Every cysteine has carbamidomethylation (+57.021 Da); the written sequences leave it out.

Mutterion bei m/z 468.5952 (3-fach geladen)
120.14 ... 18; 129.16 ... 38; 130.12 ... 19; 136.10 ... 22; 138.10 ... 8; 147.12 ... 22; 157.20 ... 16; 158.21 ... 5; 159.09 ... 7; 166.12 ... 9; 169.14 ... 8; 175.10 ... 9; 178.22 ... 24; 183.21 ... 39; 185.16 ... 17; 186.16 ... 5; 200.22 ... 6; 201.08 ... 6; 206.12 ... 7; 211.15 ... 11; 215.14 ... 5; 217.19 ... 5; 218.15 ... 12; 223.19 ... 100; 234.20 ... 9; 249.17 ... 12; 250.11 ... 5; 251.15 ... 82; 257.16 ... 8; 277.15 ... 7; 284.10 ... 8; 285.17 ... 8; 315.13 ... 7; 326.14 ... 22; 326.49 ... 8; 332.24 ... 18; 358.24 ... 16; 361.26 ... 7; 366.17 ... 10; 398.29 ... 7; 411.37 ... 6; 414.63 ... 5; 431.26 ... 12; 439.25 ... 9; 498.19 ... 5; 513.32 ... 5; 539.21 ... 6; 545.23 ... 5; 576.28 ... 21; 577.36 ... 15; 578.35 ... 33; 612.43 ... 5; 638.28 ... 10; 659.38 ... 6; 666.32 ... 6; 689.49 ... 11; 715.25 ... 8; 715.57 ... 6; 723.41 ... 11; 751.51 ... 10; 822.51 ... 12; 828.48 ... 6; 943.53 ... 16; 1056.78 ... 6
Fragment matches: 223.19 is a2, 251.15 is b2, 129.16 is y1-H2O, 578.35 is y5, 147.12 is y1, 576.28 is b5, 332.24 is y3, 120.14 is imm F, 358.24 is y6++, 943.53 is y8, 218.15 is y2, 431.26 is y4, 689.49 is b6, 175.10 is b3++, 715.25 is y6, 200.22 is y2-H2O, 828.48 is y7
Putative peptide: HLPIDLHFVNAK
Confidence: almost certain
Monoisotopic mass: 1402.7721 Da | Cleavages seen: 10 of 11 | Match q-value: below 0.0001 | Source protein: Large ribosomal subunit protein uL6 alpha-beta domain-containing protein (AB1Y20_003292, A0AB34JEE3) | Position in protein: 40-51 | Taxon: Prymnesium parvum | Order taken from the database: H1-L2

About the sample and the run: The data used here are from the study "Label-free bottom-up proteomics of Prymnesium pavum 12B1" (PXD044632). In terms of species, the sample is from Prymnesium parvum. Recorded for this sample: strain: 12B1; material: lyophilized cell pellet; extract: tryptic peptides (urea/SDS lysate). Enzymatic digestion was performed using trypsin. The spectra come from Orbitrap Fusion, and fragmentation was by HCD. Fragments were measured at unit resolution, so match them within 0.5 m/z.